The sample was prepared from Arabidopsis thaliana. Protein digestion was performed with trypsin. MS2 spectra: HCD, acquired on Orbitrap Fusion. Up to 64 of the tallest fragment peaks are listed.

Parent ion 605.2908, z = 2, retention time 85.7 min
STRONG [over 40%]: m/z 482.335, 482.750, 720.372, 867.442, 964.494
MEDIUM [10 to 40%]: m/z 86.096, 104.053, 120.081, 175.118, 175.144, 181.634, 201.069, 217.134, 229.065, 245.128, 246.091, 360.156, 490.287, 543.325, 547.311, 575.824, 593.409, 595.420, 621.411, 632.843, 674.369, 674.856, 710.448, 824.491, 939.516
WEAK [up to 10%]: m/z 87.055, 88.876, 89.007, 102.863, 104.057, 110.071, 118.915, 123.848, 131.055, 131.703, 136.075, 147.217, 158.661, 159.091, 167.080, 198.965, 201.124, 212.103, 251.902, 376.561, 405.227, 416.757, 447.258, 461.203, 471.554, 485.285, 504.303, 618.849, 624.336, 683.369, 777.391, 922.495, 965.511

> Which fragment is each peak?
- 175.118: y1 +R
- 405.227: y3 +VM
- 720.372: y6 +DTV
- 867.442: y7 +F
- 964.494: y8 +P
- 482.750: y8^2+
- 246.091: b2 +MN
- 229.065: b2-NH3
- 360.156: int PFD
- 461.203: int PFDT
- 87.055: imm N
- 104.053: imm M
- 120.081: imm F

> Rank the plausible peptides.
MNPFDTVVMR
Match probability: 99%

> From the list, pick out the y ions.
y1, y3, y6, y7 and y8.

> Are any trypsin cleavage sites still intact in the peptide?
Zero missed sites.